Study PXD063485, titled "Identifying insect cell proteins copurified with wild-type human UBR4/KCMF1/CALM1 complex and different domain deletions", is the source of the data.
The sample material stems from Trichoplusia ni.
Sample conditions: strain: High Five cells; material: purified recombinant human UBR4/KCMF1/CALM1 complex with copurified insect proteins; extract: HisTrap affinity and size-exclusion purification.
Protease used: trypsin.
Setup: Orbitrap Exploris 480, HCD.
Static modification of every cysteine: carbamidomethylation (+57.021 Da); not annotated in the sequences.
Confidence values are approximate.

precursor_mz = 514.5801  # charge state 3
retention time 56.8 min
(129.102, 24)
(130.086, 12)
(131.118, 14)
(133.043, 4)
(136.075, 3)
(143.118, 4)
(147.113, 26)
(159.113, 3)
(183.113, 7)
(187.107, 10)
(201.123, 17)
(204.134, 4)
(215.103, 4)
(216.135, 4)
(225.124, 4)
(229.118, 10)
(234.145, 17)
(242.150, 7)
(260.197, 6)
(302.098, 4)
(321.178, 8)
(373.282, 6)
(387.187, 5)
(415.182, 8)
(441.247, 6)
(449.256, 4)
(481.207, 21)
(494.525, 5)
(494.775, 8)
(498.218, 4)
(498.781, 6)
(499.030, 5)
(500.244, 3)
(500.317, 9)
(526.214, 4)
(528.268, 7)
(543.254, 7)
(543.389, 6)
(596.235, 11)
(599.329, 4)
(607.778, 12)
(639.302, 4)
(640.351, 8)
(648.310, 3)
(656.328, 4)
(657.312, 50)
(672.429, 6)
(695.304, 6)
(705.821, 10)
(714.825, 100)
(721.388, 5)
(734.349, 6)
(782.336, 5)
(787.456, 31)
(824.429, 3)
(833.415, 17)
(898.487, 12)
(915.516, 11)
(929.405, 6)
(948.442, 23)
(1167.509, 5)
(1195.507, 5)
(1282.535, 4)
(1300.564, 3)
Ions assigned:
m/z 147.113: y(1) +K
m/z 234.145: y(2) +S
m/z 321.178: y(3) +S
m/z 481.207: y(4) +C
m/z 596.235: y(5) +D
m/z 695.304: y(6) +V
m/z 782.336: y(7) +S
m/z 929.405: y(8) +F
m/z 543.254: y(9)²⁺ +R
m/z 607.778: y(10)²⁺ +E
m/z 657.312: y(11)²⁺ +V
m/z 714.825: y(12)²⁺ +D
m/z 229.118: b(2) +ID
m/z 129.102: y(1)-H2O
m/z 130.086: y(1)-NH3
m/z 216.135: y(2)-H2O
m/z 648.310: y(11)-H2O²⁺
m/z 705.821: y(12)-H2O²⁺
m/z 201.123: a(2)
m/z 159.113: internal SV-CO
m/z 187.107: internal SV
m/z 215.103: internal DV
m/z 500.244: internal DVER
m/z 133.043: imm C(cam)
Best hit: IDVERFSVDCSSK
How sure: almost certain, 99%
Other contenders: none
Mods: only the fixed ones; Theoretical neutral mass: 1540.7192 Da; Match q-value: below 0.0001; Precursor neutral mass: 1540.718 Da